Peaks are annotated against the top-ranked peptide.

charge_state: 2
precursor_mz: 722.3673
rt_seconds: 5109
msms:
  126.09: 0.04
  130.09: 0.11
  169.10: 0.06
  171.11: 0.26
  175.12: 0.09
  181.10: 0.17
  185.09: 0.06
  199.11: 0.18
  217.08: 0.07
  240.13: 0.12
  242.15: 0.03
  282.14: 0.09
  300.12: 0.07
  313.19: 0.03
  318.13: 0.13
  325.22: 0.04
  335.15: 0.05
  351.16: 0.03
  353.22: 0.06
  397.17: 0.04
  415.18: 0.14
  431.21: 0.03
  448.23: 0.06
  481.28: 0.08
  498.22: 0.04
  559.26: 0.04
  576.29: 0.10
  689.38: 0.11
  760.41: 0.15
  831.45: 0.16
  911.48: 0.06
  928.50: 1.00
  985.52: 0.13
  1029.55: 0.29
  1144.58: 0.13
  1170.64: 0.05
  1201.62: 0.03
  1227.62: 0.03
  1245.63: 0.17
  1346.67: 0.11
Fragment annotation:
y1 +R	175.12
y2 +C[Carbamidomethyl]	335.15
y3 +I	448.23
y4 +Q	576.29
y5 +I	689.38
y6 +A	760.41
y7 +A	831.45
y8 +P	928.50
y9 +T	1029.55
y10 +D	1144.58
y11 +T	1245.63
y12 +T	1346.67
b2 +PT	199.11
b4 +TD	415.18
y2-NH3	318.13
y3-NH3	431.21
y4-NH3	559.26
y8-NH3	911.48
y11-H2O	1227.62
b2-H2O	181.10
b3-H2O	282.14
b4-H2O	397.17
b5-H2O	498.22
a2	171.11
int(PA)	169.10
int(TD)	217.08
int(PAA)	240.13
int(IQ)	242.15
int(AIQ)	313.19
int(PAAI)	353.22
int(PAAIQ)	481.28
Call: PTTDTPAAIQIC[Carbamidomethyl]R
Confidence: 0.99
Other contenders: nothing close
Modifications: carbamidomethylation on C12
Elemental formula: C60H102N18O21S
Calculated mass: 1442.7188 Da
Error: +0.9 ppm
Matched intensity: 88%
Bond coverage: 12 of 12
Observed mass: 1442.720 Da
Termini: one end was not made by the enzyme
Residues whose order the peaks leave open: none

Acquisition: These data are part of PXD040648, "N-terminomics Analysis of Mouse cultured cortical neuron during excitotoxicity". Biological source: Mus musculus. The study asks which neuronal proteins are proteolytically processed during glutamate-induced excitotoxicity, using N-terminomics (TAILS) on cultured mouse cortical neurons. Untreated neurons and neurons treated with 100 µM glutamate, with or without 20 µM calpeptin, for 30 or 240 min were differentially dimethyl-labelled and combined 1:1, in three biological replicates. These runs appear to be fractions of a calpeptin plus glutamate, 240 min, replicate 3 mix. Conditions of this sample: strain: C57BL/6; material: primary cortical neurons (embryonic, 7 days in vitro); medium: neurobasal medium with B27; extract: N-terminal peptide enrichment (TAILS); fraction: fraction 1. Protein cleavage by trypsin. Setup: LTQ Orbitrap, HCD.